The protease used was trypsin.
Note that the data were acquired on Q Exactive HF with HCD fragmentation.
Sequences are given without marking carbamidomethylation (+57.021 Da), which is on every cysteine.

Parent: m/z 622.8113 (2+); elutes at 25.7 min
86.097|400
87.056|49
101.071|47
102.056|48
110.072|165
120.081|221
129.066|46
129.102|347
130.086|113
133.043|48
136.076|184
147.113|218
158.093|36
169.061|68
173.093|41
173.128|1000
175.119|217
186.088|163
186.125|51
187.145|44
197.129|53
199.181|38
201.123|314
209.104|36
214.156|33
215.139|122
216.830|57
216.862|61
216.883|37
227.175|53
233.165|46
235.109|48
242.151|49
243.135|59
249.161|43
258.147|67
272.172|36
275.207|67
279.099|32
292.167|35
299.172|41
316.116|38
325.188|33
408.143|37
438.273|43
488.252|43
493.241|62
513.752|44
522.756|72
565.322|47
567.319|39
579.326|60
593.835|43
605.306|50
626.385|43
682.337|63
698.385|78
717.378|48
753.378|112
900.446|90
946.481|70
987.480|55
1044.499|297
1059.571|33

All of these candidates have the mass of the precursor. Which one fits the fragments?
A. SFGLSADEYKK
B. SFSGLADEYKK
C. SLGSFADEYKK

Answer: C, SLGSFADEYKK. In terms of matched b and y ions, the counts are 7 for A, 7 for B and 12 for C.

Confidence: 99%
Fragment assignments:
y1 147.113
y2 275.207
y3 438.273
y4 567.319
y5 682.337
y6 753.378
y7 900.446
y8 987.480
y9 1044.499
y9 2+ 522.756
b2 201.123
b3 258.147
y1-H2O 129.102
y1-NH3 130.086
y9-H2O 2+ 513.752
a2 173.128
internal-SF 235.109
internal-YK 292.167
internal-ADE 316.116
internal-DEY 408.143
imm(L/I) 86.097
imm(E) 102.056
imm(F) 120.081
imm(Y) 136.076